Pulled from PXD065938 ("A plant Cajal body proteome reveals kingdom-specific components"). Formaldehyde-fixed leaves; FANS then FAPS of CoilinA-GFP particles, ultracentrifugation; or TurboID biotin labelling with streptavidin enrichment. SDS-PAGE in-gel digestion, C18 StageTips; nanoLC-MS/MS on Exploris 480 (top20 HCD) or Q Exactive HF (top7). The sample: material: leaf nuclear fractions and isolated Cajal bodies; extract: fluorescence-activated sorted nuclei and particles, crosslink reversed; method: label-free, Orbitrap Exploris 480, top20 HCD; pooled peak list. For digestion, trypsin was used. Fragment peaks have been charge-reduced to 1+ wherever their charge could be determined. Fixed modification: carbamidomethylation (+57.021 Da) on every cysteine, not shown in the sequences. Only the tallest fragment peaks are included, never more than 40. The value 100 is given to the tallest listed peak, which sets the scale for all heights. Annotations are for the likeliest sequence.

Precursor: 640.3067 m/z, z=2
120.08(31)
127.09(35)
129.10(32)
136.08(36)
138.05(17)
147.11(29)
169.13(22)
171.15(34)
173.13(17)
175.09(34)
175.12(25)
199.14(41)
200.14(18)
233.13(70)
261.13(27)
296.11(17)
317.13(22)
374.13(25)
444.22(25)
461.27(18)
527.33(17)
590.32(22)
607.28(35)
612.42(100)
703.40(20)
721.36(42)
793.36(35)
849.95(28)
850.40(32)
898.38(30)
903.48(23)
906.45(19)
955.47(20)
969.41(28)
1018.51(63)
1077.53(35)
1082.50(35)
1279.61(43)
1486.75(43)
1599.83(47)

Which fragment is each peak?
y1-H2O+ (129.10); y1+ (147.11); a2+ (175.09); b3+ (317.13); y4+ (461.27); y5+ (590.32); y6+ (721.36); y7+ (850.40); y9+ (1077.53); prec+ (1279.61)

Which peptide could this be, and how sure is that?
AMNLEMESNLK
Conf.: very high
Other candidates: nothing close